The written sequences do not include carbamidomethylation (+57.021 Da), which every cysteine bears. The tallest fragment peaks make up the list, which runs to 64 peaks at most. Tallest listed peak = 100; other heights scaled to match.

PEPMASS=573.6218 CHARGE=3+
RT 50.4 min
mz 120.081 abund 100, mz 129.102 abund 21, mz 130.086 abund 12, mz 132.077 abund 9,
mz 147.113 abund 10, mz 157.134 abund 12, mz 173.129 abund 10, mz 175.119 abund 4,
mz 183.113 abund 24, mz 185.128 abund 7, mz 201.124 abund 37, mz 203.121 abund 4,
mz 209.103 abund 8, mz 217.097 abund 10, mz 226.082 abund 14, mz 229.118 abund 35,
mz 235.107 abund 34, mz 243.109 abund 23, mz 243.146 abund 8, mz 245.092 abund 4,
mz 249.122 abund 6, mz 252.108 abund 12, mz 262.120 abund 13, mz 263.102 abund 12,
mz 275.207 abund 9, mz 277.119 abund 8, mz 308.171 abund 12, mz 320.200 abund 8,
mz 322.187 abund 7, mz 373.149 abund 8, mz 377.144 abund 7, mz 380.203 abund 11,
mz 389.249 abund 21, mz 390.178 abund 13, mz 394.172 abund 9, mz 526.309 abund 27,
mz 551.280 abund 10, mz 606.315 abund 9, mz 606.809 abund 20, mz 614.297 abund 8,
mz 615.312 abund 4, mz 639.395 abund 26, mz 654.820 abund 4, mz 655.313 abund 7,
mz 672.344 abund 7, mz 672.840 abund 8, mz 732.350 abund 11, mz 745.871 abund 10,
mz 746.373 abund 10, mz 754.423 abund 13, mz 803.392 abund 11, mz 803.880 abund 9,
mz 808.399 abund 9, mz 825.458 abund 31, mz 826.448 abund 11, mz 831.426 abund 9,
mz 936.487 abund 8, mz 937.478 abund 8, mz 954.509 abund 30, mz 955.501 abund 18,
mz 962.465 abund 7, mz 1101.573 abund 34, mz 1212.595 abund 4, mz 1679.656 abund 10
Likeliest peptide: IDFNQFEADIHNKK
Certainty: 99%
Modifications: none
Monoisotopic mass: 1717.8424 Da
Precursor mass error: +0.7 ppm
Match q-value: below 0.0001
From protein: NADH dehydrogenase [ubiquinone] 1 alpha subcomplex subunit 10, mitochondrial (ND-42, P91929)
Position in protein: 307-320
Protein's organism: Drosophila melanogaster
Order not fixed by the main ion series: none
Annotated peaks: 120.081 immonium F, 129.102 y1-H2O, 130.086 y1-NH3, 147.113 y1, 201.124 a2, 229.118 b2, 235.107 internal DF-CO, 243.109 internal NQ, 243.146 internal NK, 249.122 internal FE-CO, 252.108 internal HN, 262.120 internal FN, 263.102 internal DF, 275.207 y2, 277.119 internal FE, 320.200 y5++, 377.144 internal DFN, 380.203 internal HNK, 389.249 y3, 390.178 internal FNQ, 526.309 y4, 551.280 y9++, 606.315 y10-H2O++, 606.809 y10-NH3++, 615.312 y10++, 639.395 y5, 672.344 y11++, 672.840 y11++ iso1, 745.871 y12++, 746.373 y12++ iso1, 754.423 y6, 803.392 y13++, 825.458 y7, 936.487 y8-H2O, 937.478 y8-NH3, 954.509 y8, 1101.573 y9, 1212.595 y10-NH3

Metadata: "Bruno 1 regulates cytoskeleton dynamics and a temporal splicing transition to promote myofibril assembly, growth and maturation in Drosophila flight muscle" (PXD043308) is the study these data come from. Sample from Drosophila melanogaster. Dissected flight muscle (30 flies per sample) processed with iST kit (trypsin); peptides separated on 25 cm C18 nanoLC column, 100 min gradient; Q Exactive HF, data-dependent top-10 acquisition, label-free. Experimental condition: material: flight muscle. The protease used was trypsin. Fragmentation: HCD; instrument: Q Exactive HF.